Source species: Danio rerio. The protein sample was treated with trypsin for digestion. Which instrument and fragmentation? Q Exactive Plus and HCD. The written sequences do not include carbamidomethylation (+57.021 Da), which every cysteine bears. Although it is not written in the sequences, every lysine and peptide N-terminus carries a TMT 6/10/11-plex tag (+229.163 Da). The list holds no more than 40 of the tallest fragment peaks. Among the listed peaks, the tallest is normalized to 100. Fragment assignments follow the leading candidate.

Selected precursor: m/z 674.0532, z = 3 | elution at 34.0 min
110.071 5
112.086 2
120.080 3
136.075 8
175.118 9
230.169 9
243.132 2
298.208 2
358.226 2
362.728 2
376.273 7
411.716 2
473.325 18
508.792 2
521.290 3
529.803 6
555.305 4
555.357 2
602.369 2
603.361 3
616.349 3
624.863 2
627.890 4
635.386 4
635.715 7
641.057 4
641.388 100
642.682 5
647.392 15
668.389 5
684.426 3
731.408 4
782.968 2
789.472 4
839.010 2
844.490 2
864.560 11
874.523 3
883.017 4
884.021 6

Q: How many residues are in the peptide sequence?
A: Length: 15 residues.

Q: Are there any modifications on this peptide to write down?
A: Yes, this peptide has phosphorylation on S3.

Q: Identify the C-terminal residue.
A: That is arginine (R).

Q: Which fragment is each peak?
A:
110.071	Imm-H
112.086	Imm-R-NH3
175.118	y1
230.169	whole tag
358.226	b1
529.803	b7-H3PO4²⁺
555.305	b3-H3PO4
555.357	y5
627.890	y11²⁺
641.388	precursor-H3PO4³⁺
668.389	b4-H3PO4
684.426	y12²⁺
782.968	y14-H3PO4²⁺
789.472	b12-H3PO4²⁺
839.010	b13-H3PO4²⁺
864.560	y8
874.523	b14-H3PO4²⁺

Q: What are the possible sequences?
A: QQS[Phospho]LPHRPVIPLVAR
Certainty: high

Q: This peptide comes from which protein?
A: C22orf4-like protein (tbc1d22a, Q6PUR3), residues 193 to 207.

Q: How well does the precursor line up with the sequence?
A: The error is +1.6 ppm relative to the theoretical m/z of 674.0521.